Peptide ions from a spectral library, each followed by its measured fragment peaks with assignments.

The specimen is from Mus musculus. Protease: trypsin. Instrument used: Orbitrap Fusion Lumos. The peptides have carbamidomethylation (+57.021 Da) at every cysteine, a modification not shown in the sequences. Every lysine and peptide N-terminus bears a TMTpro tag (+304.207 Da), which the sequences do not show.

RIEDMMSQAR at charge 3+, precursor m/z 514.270
101.071 25 immonium Q
102.056 22 immonium E
104.053 47 immonium M
110.072 53
112.087 22 immonium R-NH3
115.087 24
116.071 19
120.082 20
145.097 16
158.093 34 y1-NH3
175.120 100 y1
195.089 35
223.084 24
229.131 14 y2-NH3
230.172 23
246.158 16 y2
305.218 16 whole tag
323.226 37
373.748 13
409.740 47 b4²⁺
444.291 24
451.322 27
461.249 33 y4
475.260 13 b5²⁺
540.779 17 b6²⁺
557.373 15 b2-NH3
592.286 36 y5
662.349 15
663.354 20
664.349 20
684.332 18
684.831 23
690.333 30
692.838 55
693.340 99
723.330 83 y6
801.437 24 b4-NH3
838.354 36 y7
967.404 34 y8
1080.486 44 y9
Confidence: secure, 99%

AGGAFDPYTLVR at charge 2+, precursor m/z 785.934
110.072 3
120.082 4 immonium F
136.076 2 immonium Y
142.098 2
175.119 13 y1
183.150 2
230.172 6
233.130 2 int(PY-CO)
257.162 3 y2-NH3
261.125 3 int(PY)
274.188 2 y2
305.216 4 whole tag
344.161 5 int(PYT-H2O)
348.260 3 a1
362.173 7 int(PYT)
376.253 6 b1
387.276 2 y3
418.298 1
440.285 2
451.324 4
457.249 2
475.257 3 int(PYTL)
561.334 5 b4
574.331 3
603.349 2
660.426 3
704.410 5
708.409 2 b5
730.432 5 y6-H2O
731.409 6 y6-NH3
748.439 100 y6
754.355 3
823.430 20 b6
1195.615 3 y11
1397.721 2
1398.725 2
1409.721 3
1414.748 7
1415.748 12
1416.730 8
Confidence: secure, 99%

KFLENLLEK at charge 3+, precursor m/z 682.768
101.071 18
110.072 73
120.082 76 immonium F
136.077 32
228.136 20
230.172 82
279.134 26
305.217 46 whole tag
369.267 26 b1²⁺
388.290 29
418.299 29
451.324 100 y1
499.342 13 b3²⁺
533.328 14
562.370 15
563.868 19 b4²⁺
569.324 31
576.373 19
580.367 24 y2
582.400 19
583.404 22
598.390 15
617.398 34
620.886 58 b5²⁺
650.342 14
668.420 23 b6-H2O²⁺
693.449 36 y3
711.464 14
730.480 25
737.529 14 b1
820.685 14
843.576 14
920.575 15 y5
945.580 25
946.584 41
1198.199 14
1240.746 13 b5
1642.071 14
1736.042 22
1738.011 14
Confidence: secure, 99%

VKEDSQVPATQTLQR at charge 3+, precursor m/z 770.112
175.120 21 y1
204.420 6
230.171 29
286.156 9 y2-NH3
305.216 13 whole tag
308.114 6
404.286 17 b1
481.242 8
540.833 28 b4²⁺
548.378 12
549.379 16
584.346 16 b5²⁺
634.381 22
639.378 8 b6-H2O²⁺
645.367 6 y5
648.377 42 b6²⁺
664.458 6
684.421 7
697.911 30 b7²⁺
746.414 10 y6
817.457 11 y7
897.501 11
914.508 100 y8
924.532 9
925.558 11
953.518 9
1013.586 16 y9
1014.564 9
1074.091 8
1074.594 13
1076.606 8
1077.112 29
1140.641 10
1141.644 15 y10
1228.664 36 y11
1239.701 7
1240.716 11
1343.720 8
1344.700 8
1472.720 10 y13
Confidence: secure, 99%

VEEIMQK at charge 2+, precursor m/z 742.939
110.072 10
136.076 7
173.151 8
175.120 10
230.172 52
233.181 7
285.160 8
305.217 40 whole tag
375.288 7
376.291 31 a1
388.289 12
403.283 10
404.285 49 b1
451.322 43 y1
505.335 8 a2
533.330 28 b2
555.301 7
562.357 8 y2-NH3
579.383 32 y2
634.379 18 a3
661.367 22
662.372 100 b3
709.422 8
710.424 45 y3
747.459 15 a4
774.454 12
775.456 55 b4
823.514 18 y4
906.497 39 b5
923.521 8
952.550 12 y5
1034.560 19 b6
1052.573 8
1081.594 18 y6
1180.660 8
1255.710 8
1311.739 12
1323.737 17
1328.746 49
1329.750 60
Confidence: secure, 99%